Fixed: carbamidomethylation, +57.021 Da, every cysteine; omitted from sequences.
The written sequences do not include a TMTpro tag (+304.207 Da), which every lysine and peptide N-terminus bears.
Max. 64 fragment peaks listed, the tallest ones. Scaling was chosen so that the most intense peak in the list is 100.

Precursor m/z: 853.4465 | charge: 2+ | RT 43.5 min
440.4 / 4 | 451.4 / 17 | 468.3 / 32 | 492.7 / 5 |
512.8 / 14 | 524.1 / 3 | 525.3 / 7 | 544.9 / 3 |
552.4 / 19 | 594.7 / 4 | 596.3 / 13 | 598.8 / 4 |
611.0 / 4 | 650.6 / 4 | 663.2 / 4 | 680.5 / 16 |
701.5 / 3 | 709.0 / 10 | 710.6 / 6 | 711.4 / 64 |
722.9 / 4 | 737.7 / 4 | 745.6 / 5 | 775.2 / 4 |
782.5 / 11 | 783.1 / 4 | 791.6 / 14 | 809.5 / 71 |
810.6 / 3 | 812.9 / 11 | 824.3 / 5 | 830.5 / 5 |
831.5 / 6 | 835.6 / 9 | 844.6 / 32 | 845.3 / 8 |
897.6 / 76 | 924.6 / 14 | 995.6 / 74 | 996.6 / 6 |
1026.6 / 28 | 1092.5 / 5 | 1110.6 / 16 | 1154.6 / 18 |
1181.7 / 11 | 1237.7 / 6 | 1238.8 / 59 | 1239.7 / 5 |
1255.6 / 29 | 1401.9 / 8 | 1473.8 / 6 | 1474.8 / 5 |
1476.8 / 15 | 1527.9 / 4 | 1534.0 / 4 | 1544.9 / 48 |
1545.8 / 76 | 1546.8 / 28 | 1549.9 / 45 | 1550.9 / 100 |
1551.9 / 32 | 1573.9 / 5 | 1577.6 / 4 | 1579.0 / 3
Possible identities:
- FGSDADEQTK (confidence 99%)
PTMs: only the fixed ones; Chemical formula: C61[13C]14H118N14[15N]4O26; Precursor mass error: -1.8 ppm; Backbone bonds with an ion: 7 of 9; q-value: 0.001; Taxon: Streptomyces venezuelae; Order taken from the database: F1-S3
Annotation:
- 451.4: y1
- 552.4: y2
- 680.5: y3
- 809.5: y4
- 924.6: y5
- 995.6: y6
- 1110.6: y7
- 596.3: b3
- 711.4: b4
- 782.5: b5
- 897.6: b6
- 1026.6: b7
- 1154.6: b8
- 1255.6: b9
- 791.6: y4-18
- 1092.5: y7-18
- 844.6: parent-18(2+)
- 810.6: y4 M+1
- 996.6: y6 M+1

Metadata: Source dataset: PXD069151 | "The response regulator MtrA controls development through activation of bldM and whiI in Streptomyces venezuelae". The material is from Streptomyces venezuelae. Mycelium from 5-day agar colonies lysed (SDS, French press, boiling), methanol/chloroform precipitated, trypsin digested, TMT16plex (12 channels) labelled, pooled, high-pH reversed-phase fractionated, analysed on Orbitrap Eclipse with RTS. Sample details: strain: NRRL B-65442; material: mycelium from agar colonies; time: 5 days; mixed channels: wild type and mtrA deletion, each on MYM agar and R2YE agar; genome: NZ_CP018074.1. The protease used was trypsin. MS2 spectra: CID, acquired on Orbitrap Eclipse. Fragments were measured at unit resolution, so match them within 0.5 m/z.